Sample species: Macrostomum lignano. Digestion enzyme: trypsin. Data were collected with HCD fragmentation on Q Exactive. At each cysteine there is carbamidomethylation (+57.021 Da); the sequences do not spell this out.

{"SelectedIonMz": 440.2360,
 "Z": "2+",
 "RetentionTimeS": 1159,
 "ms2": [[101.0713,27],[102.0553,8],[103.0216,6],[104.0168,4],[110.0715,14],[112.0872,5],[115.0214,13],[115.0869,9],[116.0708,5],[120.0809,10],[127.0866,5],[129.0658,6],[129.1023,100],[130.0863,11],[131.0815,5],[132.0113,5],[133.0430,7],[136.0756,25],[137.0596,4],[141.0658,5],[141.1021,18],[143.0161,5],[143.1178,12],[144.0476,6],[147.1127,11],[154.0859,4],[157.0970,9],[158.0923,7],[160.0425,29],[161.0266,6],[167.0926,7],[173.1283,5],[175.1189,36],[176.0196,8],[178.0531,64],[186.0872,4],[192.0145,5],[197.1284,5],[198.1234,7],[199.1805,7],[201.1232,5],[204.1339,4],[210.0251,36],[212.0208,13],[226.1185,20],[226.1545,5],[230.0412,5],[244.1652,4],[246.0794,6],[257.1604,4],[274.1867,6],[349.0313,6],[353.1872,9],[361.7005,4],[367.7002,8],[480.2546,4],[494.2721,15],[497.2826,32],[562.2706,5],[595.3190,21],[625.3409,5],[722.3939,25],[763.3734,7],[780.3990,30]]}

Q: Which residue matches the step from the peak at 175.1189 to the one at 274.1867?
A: Between the peaks lies a gap of 99.0678, matching valine (V), for which the residue mass is 99.0684.

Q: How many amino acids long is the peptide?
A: 8 residues long.

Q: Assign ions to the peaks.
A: y1 +R = 175.1189; y2 +V = 274.1867; y4 +GY = 494.2721; y5 +T = 595.3190; y7 +GQ = 780.3990; b2 +VG = 157.0970; y1-NH3 = 158.0923; y6-H2O^2+ = 353.1872; y7-NH3 = 763.3734; a2 = 129.1023; a3 = 257.1604; imm Q = 101.0713; imm R-NH3 = 112.0872; imm Y = 136.0756

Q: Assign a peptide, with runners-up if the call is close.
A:
1. VGQTGYVR - confident